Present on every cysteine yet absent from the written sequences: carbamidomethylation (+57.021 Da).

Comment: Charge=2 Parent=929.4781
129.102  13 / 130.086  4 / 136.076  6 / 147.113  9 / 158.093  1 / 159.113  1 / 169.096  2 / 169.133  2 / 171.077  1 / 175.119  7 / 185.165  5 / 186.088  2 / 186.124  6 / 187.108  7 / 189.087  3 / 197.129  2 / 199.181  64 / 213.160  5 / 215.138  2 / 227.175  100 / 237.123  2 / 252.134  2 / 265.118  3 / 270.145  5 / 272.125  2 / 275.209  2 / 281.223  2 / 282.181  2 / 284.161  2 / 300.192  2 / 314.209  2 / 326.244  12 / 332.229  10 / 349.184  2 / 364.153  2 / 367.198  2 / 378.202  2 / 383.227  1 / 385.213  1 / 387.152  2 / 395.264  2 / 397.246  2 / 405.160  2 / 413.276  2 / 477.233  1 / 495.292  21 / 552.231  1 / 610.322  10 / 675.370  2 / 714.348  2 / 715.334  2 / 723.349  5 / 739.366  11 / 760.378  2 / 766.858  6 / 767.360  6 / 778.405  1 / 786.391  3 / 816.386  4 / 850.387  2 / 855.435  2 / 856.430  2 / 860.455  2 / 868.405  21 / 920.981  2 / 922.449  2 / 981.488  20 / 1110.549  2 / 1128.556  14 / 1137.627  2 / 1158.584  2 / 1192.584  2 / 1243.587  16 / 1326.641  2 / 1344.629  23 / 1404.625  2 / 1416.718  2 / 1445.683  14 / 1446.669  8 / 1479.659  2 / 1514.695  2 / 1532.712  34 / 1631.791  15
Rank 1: LLVSTTDFIEEDYGKK (99%)
Modified residues: none
Molecular formula: C84H132N18O29
Error: +0.5 ppm
Explained intensity: 85%
Cleavages seen: 14 of 15
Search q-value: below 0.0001
Organism: Myxococcus xanthus
Peak assignments:
147.113  y(1)+
275.209  y(2)+
332.229  y(3)+
495.292  y(4)+
610.322  y(5)+
739.366  y(6)+
868.405  y(7)+
981.488  y(8)+
1128.556  y(9)+
1243.587  y(10)+
1344.629  y(11)+
1445.683  y(12)+
723.349  y(12)++
1532.712  y(13)+
766.858  y(13)++
1631.791  y(14)+
816.386  y(14)++
227.175  b(2)+
326.244  b(3)+
413.276  b(4)+
856.430  b(15)++
129.102  y(1)-H2O+
130.086  y(1)-NH3+
850.387  y(7)-H2O+
1110.549  y(9)-H2O+
714.348  y(12)-H2O++
1514.695  y(13)-H2O+
395.264  b(4)-H2O+
199.181  a(2)+
159.113  internal VS-CO
169.096  internal VS-H2O
171.077  internal ST-H2O
185.165  internal LV-CO
186.124  internal GK
187.108  internal VS
189.087  internal ST
213.160  internal LV
282.181  internal LVS-H2O
300.192  internal LVS
349.184  internal YGK
364.153  internal TDF
405.160  internal STTD
477.233  internal TDFI
136.076  immonium Y
767.360  y(13)++ iso1

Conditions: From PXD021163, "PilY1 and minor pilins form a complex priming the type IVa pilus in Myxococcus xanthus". The sample under study is from Myxococcus xanthus DK 1622. Proteins were subjected to digestion with trypsin. The spectra were recorded on Q Exactive.